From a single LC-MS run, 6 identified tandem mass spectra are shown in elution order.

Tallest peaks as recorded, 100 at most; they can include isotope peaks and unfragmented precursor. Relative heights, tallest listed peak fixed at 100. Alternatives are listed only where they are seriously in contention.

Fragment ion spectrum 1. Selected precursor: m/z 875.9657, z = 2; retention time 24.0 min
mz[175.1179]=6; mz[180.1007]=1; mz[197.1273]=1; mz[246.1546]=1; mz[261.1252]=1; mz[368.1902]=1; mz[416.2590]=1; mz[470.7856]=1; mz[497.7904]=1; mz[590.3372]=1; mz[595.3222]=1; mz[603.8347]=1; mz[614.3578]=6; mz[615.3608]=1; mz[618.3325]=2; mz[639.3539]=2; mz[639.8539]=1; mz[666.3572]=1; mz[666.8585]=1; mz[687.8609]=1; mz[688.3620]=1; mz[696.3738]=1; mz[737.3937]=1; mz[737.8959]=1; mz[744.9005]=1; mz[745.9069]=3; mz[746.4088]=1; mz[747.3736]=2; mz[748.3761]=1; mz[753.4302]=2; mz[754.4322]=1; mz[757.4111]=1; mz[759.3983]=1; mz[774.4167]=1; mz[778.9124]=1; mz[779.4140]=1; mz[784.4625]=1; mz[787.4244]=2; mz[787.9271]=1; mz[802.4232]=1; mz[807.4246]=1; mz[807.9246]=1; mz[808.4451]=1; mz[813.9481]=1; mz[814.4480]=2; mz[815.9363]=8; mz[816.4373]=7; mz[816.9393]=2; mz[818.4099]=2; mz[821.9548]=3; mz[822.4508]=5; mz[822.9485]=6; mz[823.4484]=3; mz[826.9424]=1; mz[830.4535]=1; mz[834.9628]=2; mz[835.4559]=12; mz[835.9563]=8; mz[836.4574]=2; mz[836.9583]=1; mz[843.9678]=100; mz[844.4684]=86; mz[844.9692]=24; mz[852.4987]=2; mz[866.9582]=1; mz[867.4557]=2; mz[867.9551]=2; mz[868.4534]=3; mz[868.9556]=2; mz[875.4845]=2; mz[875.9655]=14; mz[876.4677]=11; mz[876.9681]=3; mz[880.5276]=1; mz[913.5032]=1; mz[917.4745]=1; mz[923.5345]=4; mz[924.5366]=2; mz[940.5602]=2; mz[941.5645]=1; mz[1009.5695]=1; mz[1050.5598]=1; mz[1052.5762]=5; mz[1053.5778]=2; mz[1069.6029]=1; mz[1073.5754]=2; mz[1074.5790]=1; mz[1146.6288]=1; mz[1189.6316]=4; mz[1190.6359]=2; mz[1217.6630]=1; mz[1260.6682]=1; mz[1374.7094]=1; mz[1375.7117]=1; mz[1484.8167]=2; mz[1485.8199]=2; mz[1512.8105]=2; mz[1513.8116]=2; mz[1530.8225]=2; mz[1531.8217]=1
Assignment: IM[Oxidation]VNAHEAVRPTGIAR
Confidence in the match: very likely
Chemical formula: C74H127N25O22S
Matched intensity: 76%
Explained peaks: 843.9678 precursor-CH4SO++ | 844.4684 precursor-CH4SO++ 13C | 844.9692 precursor-CH4SO++ 13C2 | 875.9655 precursor++ | 876.4677 precursor++ 13C | 614.3578 y6 | 175.1179 y1 | 1052.5762 y10-NH3 | 923.5345 y9-NH3 | 1189.6316 y11-NH3 | 876.9681 precursor++ 13C2 | 745.9069 y14++ | 868.4534 precursor-NH3++ 13C2 | 1512.8105 b15-CH4SO | 1053.5778 y10-NH3 13C | 867.4557 precursor-NH3++ | 1190.6359 y11-NH3 13C | 753.4302 y7-NH3 | 1513.8116 b15-CH4SO 13C | 747.3736 b7-CH4SO | 1073.5754 b10-CH4SO | 940.5602 y9 | 852.4987 y8-NH3 | 924.5366 y9-NH3 13C | 868.9556 precursor-NH3++ 13C3 | 618.3325 b6-CH4SO | 818.4099 b8-CH4SO | 867.9551 precursor-NH3++ 13C | 639.3539 y12++ | 746.4088 y14++ 13C | 615.3608 y6 13C | 917.4745 b9-CH4SO | 197.1273 b2-CH4SO | 261.1252 b2 | 603.8347 y11++ | 1260.6682 y12-NH3 | 595.3222 y11-NH3++ | 470.7856 y9++ | 639.8539 y12++ 13C | 737.3937 y14-NH3++ | 1074.5790 b10-CH4SO 13C | 696.3738 y13++ | 866.9582 precursor-H2O++ | 1069.6029 y10 | 941.5645 y9 13C | 748.3761 b7-CH4SO 13C | 687.8609 y13-NH3++ | 416.2590 y4 | 688.3620 y13-NH3++ 13C | 246.1546 y2 | 754.4322 y7-NH3 13C | 737.8959 y14-NH3++ 13C

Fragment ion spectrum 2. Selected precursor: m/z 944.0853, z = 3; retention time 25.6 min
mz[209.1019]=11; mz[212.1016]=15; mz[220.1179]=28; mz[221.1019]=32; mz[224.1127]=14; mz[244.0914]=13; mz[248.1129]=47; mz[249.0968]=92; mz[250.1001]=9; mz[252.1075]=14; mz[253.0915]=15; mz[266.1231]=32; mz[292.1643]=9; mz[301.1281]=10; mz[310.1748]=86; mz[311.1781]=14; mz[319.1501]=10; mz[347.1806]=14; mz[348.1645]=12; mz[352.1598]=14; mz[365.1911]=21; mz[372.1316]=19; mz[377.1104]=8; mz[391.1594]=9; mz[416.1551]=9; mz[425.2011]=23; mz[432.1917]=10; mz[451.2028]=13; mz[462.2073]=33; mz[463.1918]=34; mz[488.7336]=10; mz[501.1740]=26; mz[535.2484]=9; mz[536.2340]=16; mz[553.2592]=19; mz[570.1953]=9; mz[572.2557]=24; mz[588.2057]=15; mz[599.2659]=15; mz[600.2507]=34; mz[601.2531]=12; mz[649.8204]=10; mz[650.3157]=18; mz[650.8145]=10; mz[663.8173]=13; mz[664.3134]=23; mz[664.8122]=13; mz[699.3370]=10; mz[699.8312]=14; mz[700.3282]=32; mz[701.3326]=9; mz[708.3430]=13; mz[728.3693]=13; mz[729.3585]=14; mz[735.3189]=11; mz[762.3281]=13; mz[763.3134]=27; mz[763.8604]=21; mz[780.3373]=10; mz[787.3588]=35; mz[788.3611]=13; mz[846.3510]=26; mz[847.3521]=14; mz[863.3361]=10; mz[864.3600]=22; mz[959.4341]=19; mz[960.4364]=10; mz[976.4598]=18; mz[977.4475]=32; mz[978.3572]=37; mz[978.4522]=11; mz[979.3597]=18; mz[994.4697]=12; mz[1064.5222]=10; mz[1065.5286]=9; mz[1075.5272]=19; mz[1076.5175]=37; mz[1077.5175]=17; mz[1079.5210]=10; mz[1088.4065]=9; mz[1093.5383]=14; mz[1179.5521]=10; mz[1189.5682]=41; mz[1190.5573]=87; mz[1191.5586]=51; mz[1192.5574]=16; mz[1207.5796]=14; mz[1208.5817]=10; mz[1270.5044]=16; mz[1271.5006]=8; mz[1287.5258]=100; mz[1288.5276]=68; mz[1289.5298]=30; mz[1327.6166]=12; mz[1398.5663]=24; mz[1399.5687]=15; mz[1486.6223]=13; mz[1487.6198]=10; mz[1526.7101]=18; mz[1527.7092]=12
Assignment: QHVDHYTLVNHAQPNC[Carbamidomethyl]ESFQDYK
Confidence in the match: near certain
Chemical formula: C123H176N36O40S
Matched intensity: 83%
Protein: FeS assembly protein SufD (Fjoh_1180, A5FKQ4)
Explained peaks: 1287.5258 y10 | 249.0968 b2-NH3 | 1190.5573 b10-NH3 | 310.1748 y2 | 1288.5276 y10 13C | 1191.5586 b10-NH3 13C | 248.1129 b2-H2O | 1189.5682 b10-H2O | 1076.5175 b9-NH3 | 787.3588 y6 | 600.2507 b5-NH3 | 463.1918 b4-NH3 | 462.2073 b4-H2O | 977.4475 b8-NH3 | 266.1231 b2 | 700.3282 y5 | 1289.5298 y10 13C2 | 763.3134 b6-NH3 | 501.1740 int PNC[Carbamidomethyl]E | 1398.5663 y11-NH3 | 425.2011 y3 | 664.3134 b11-NH3++ | 864.3600 b7-NH3 | 763.8604 b13-NH3++ | 365.1911 b3 | 372.1316 int PNC[Carbamidomethyl] | 553.2592 y4 | 1075.5272 b9-H2O | 1526.7101 b13-NH3 | 976.4598 b8-H2O | 1077.5175 b9-NH3 13C | 536.2340 y4-NH3 | 1192.5574 b10-NH3 13C2 | 1270.5044 y10-NH3 | 588.2057 int PNC[Carbamidomethyl]ES | 599.2659 b5-H2O | 1399.5687 y11-NH3 13C | 212.1016 int PN | 253.0915 int DH | 252.1075 int NH | 224.1127 int NH-CO | 699.8312 b12-NH3++ | 352.1598 int HVD | 311.1781 y2 13C | 1207.5796 b10 | 1093.5383 b9 | 347.1806 b3-H2O | 663.8173 b11-H2O++ | 244.0914 int QD | 708.3430 b12++ | 1486.6223 y12 | 788.3611 y6 13C | 762.3281 b6-H2O | 664.8122 b11-NH3++ 13C | 451.2028 int NHAQ | 601.2531 b5-NH3 13C | 1527.7092 b13-NH3 13C | 994.4697 b8 | 1327.6166 b11-NH3 | 348.1645 b3-NH3 | 209.1019 int HA | 978.4522 b8-NH3 13C | 432.1917 b7-H2O++ | 780.3373 b6 | 488.7336 b8-H2O++ | 1487.6198 y12 13C | 301.1281 int HY | 1208.5817 b10 13C | 699.3370 b12-H2O++ | 535.2484 y4-H2O | 701.3326 y5 13C | 292.1643 y2-H2O | 250.1001 b2-NH3 13C | 416.1551 int DHY | 391.1594 int FQD | 1271.5006 y10-NH3 13C | 377.1104 int C[Carbamidomethyl]ES

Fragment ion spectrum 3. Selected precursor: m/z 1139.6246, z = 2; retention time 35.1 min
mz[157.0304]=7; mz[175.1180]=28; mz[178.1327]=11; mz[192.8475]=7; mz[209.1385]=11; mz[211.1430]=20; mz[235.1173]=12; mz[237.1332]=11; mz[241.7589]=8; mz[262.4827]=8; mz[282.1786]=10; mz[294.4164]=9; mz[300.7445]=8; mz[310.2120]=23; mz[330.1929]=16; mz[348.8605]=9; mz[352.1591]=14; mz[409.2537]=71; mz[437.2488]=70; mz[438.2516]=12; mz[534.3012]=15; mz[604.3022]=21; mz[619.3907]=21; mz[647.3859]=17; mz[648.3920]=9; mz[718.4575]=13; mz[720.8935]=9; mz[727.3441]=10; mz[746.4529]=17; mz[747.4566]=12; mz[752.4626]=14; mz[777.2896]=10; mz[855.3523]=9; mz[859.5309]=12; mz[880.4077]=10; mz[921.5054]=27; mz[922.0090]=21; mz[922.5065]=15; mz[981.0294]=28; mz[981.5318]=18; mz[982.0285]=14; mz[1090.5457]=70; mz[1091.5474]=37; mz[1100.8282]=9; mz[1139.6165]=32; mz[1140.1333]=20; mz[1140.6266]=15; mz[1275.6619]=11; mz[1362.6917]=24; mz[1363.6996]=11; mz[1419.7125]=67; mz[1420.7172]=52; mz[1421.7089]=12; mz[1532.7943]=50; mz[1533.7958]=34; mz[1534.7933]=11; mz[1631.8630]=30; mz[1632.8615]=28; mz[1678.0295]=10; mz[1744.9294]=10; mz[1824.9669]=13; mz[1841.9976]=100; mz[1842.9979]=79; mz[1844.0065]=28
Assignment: ISVHPIVLGSGKPLFENLSDR
Confidence in the match: near certain
Chemical formula: C103H168N28O30
Matched intensity: 86%
Protein: Bifunctional deaminase-reductase domain protein (Fjoh_0157, A5FNM4)
Explained peaks: 1841.9976 y17 | 1842.9979 y17 13C | 409.2537 a4 | 1090.5457 y9 | 437.2488 b4 | 1419.7125 y13 | 1420.7172 y13 13C | 1532.7943 y14 | 1091.5474 y9 13C | 1533.7958 y14 13C | 1139.6165 precursor++ | 1631.8630 y15 | 175.1180 y1 | 981.0294 y18-H2O++ | 1844.0065 y17 13C2 | 1632.8615 y15 13C | 921.5054 y17++ | 1362.6917 y12 | 310.2120 int PIV | 922.0090 y17++ 13C | 619.3907 a6 | 604.3022 y5 | 211.1430 int PI | 981.5318 y18-H2O++ 13C | 647.3859 b6 | 746.4529 b7 | 922.5065 y17++ 13C2 | 534.3012 b5 | 982.0285 y18-H2O++ 13C2 | 1824.9669 y17-NH3 | 718.4575 a7 | 1421.7089 y13 13C2 | 438.2516 b4 13C | 235.1173 int HP | 747.4566 b7 13C | 859.5309 b8 | 209.1385 int VH-CO | 1363.6996 y12 13C | 1275.6619 y11 | 1534.7933 y14 13C2 | 237.1332 int VH | 1744.9294 y16 | 282.1786 b3-H2O | 880.4077 y7 | 648.3920 b6 13C

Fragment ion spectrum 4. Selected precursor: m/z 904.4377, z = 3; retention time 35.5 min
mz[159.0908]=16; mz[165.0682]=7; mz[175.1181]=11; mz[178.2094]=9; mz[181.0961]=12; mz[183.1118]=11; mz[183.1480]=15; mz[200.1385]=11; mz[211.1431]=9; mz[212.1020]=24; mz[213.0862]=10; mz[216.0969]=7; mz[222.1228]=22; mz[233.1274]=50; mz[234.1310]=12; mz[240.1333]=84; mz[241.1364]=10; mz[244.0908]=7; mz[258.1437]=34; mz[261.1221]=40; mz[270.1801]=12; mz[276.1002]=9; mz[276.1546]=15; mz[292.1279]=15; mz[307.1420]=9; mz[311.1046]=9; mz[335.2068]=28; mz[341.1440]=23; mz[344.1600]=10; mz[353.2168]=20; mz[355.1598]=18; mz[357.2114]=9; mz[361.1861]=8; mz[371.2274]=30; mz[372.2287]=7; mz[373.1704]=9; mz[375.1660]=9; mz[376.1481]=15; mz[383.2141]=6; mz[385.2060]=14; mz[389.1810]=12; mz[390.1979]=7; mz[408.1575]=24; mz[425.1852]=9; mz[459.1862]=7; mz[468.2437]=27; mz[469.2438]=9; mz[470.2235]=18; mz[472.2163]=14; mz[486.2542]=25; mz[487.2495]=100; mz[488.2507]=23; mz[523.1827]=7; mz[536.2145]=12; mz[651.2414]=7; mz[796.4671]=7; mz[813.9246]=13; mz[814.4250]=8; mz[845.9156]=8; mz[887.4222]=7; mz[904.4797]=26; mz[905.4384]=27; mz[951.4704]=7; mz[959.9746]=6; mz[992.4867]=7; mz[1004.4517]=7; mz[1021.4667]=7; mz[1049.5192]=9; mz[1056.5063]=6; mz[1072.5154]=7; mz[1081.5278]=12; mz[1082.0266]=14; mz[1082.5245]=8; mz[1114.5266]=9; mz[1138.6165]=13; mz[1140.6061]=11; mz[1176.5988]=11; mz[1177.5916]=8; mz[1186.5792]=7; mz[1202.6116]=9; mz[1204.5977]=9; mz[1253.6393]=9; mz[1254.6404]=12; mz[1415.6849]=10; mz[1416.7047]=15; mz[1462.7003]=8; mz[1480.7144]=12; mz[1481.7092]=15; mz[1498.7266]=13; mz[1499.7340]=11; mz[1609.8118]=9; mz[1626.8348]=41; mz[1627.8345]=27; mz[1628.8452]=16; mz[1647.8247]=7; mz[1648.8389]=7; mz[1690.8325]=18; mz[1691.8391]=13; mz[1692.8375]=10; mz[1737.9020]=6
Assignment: EKLDPYM[Oxidation]QPLYDALRDM[Oxidation]IPNEK
Confidence in the match: very likely
Chemical formula: C119H187N29O39S2
Matched intensity: 52%
Protein: PhoH-like protein (Fjoh_2725, A5FGB6)
Explained peaks: 487.2495 y4 | 240.1333 b2-H2O | 1626.8348 y14-CH4SO | 258.1437 b2 | 371.2274 b3 | 1627.8345 y14-CH4SO 13C | 468.2437 b4-H2O | 486.2542 b4 | 408.1575 int PYM[Oxidation] | 488.2507 y4 13C | 341.1440 int PNE | 353.2168 b3-H2O | 470.2235 y4-NH3 | 1690.8325 y14 | 1628.8452 y14-CH4SO 13C2 | 276.1546 y2 | 1481.7092 y12 13C | 1416.7047 y12-CH4SO | 376.1481 int DPY | 1138.6165 y10-CH4SO | 1691.8391 y14 13C | 813.9246 y14-CH4SO++ | 536.2145 int PYM[Oxidation]Q | 1480.7144 y12 | 1254.6404 y11-CH4SO 13C | 241.1364 b2-H2O 13C | 1692.8375 y14 13C2 | 357.2114 int KLD | 469.2438 b4-H2O 13C | 1253.6393 y11-CH4SO | 1202.6116 y10 | 373.1704 y3-NH3 | 814.4250 y14-CH4SO++ 13C | 845.9156 y14++ | 1462.7003 y12-H2O | 1021.4667 b8 | 390.1979 y3 | 1004.4517 b8-NH3 | 372.2287 b3 13C | 523.1827 int DPYM[Oxidation] | 1056.5063 b17++

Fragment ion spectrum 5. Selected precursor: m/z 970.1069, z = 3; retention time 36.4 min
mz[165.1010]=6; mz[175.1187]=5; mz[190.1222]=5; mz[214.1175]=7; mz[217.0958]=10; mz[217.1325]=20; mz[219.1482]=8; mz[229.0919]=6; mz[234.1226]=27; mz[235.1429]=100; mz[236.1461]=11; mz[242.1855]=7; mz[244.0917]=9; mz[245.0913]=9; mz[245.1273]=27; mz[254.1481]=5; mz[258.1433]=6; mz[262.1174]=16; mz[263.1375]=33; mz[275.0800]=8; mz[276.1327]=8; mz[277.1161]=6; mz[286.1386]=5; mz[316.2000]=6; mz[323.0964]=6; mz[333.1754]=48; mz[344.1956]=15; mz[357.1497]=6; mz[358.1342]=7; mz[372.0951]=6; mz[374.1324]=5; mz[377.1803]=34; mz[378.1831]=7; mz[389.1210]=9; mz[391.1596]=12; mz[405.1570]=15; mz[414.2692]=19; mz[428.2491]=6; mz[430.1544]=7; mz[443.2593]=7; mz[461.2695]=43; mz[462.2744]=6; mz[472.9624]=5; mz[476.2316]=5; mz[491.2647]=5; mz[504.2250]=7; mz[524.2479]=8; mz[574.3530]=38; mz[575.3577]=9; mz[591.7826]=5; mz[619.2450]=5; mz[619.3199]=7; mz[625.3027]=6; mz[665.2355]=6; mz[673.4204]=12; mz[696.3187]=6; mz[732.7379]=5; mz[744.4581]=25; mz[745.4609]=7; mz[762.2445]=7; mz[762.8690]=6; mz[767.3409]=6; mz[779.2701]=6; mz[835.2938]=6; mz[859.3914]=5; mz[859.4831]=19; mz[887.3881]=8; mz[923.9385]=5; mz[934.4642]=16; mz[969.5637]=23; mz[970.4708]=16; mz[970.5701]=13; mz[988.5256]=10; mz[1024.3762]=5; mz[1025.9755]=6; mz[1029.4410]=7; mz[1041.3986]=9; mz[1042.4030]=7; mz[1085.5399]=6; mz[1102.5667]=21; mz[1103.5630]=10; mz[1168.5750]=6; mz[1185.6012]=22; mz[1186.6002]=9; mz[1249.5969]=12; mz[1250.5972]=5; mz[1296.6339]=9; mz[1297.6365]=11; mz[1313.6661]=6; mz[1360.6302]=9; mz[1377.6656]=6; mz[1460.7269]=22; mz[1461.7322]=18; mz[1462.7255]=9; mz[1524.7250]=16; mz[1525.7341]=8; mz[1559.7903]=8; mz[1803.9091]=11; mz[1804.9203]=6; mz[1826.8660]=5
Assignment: YVNFENNC[Carbamidomethyl]PFVFQM[Oxidation]NEDAVIKGEK
Confidence in the match: near certain
Chemical formula: C129H190N32O41S2
Matched intensity: 75%
Protein: GldD (gldD, A5FJP0)
Explained peaks: 235.1429 a2 | 333.1754 y3 | 461.2695 y4 | 574.3530 y5 | 377.1803 b3 | 263.1375 b2 | 245.1273 b2-H2O | 234.1226 int NF-CO | 744.4581 y7 | 1460.7269 y13-CH4SO | 1185.6012 y11-CH4SO | 1102.5667 y10 | 859.4831 y8 | 1461.7322 y13-CH4SO 13C | 1524.7250 y13 | 262.1174 int NF | 934.4642 y16++ | 405.1570 int C[Carbamidomethyl]PF | 344.1956 int PFV | 1249.5969 y11 | 391.1596 int NFE | 673.4204 y6 | 1803.9091 y16-CH4SO | 236.1461 a2 13C | 1103.5630 y10 13C | 988.5256 y9 | 389.1210 int NNC[Carbamidomethyl] | 1041.3986 b8 | 575.3577 y5 13C | 1186.6002 y11-CH4SO 13C | 1462.7255 y13-CH4SO 13C2 | 1360.6302 y12-NH3 | 244.0917 int EN | 275.0800 int NC[Carbamidomethyl] | 1525.7341 y13 13C | 524.2479 b4 | 1559.7903 y14-CH4SO | 276.1327 int FQ | 443.2593 y4-H2O | 504.2250 int C[Carbamidomethyl]PFV | 1042.4030 b8 13C | 378.1831 b3 13C | 745.4609 y7 13C | 430.1544 int NEDA | 242.1855 int IK | 214.1175 int VN | 619.3199 int PFVFQ | 358.1342 int ENN | 1313.6661 y12-CH4SO | 1377.6656 y12 | 229.0919 int NN | 762.8690 y13++ | 462.2744 y4 13C | 625.3027 y11++ | 1085.5399 y10-NH3 | 1804.9203 y16-CH4SO 13C | 277.1161 int FE | 258.1433 y2-H2O | 428.2491 int IKGE | 1024.3762 b8-NH3 | 1250.5972 y11 13C | 491.2647 int PFVF | 286.1386 int DAV

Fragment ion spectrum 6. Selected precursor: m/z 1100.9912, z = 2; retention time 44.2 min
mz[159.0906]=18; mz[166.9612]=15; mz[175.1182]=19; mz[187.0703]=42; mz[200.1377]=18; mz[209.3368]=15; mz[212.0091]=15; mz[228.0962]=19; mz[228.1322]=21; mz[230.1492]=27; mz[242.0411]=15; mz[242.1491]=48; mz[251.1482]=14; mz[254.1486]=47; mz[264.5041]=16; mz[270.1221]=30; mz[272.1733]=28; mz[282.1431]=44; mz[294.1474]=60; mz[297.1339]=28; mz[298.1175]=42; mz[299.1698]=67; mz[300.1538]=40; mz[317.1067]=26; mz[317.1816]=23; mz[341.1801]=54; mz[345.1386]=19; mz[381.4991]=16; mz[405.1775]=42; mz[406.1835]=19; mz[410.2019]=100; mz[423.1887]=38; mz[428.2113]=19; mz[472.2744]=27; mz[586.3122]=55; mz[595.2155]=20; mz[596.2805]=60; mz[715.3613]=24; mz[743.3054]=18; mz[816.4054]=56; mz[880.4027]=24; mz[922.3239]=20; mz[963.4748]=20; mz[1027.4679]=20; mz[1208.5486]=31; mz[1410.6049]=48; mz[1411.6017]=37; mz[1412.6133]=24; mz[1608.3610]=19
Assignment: EGLQWLSDNMFTENIEM[Oxidation]K
Confidence in the match: very likely
Chemical formula: C95H145N23O33S2
Matched intensity: 64%
Protein: Histidyl-tRNA synthetase (Fjoh_3479, A5FE74)
Explained peaks: 410.2019 b4-H2O | 299.1698 int GLQ | 294.1474 y2 | 596.2805 b5-H2O | 816.4054 y7-CH4SO | 586.3122 y5-CH4SO | 1410.6049 y12-CH4SO | 282.1431 b3-H2O | 187.0703 b2 | 405.1775 y3-H2O | 300.1538 b3 | 423.1887 y3 | 1411.6017 y12-CH4SO 13C | 1208.5486 y10-CH4SO | 230.1492 y2-CH4SO | 472.2744 y4-CH4SO | 317.1067 int SDN | 715.3613 y6-CH4SO | 880.4027 y7 | 1412.6133 y12-CH4SO 13C2 | 963.4748 y8-CH4SO | 1027.4679 y8 | 428.2113 b4 | 345.1386 int TEN | 406.1835 y3-H2O 13C | 159.0906 imm. W

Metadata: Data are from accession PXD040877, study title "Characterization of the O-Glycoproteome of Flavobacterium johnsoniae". The sample analysed here came from Flavobacterium johnsoniae UW101. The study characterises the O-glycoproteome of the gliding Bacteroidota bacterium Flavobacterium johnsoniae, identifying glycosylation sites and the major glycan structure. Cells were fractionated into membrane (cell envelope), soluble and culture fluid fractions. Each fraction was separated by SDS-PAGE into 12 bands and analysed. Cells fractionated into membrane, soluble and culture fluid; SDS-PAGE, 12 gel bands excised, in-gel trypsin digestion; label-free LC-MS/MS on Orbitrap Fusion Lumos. Protein digestion was performed with trypsin. Tandem mass spectra were obtained on Orbitrap Fusion Lumos.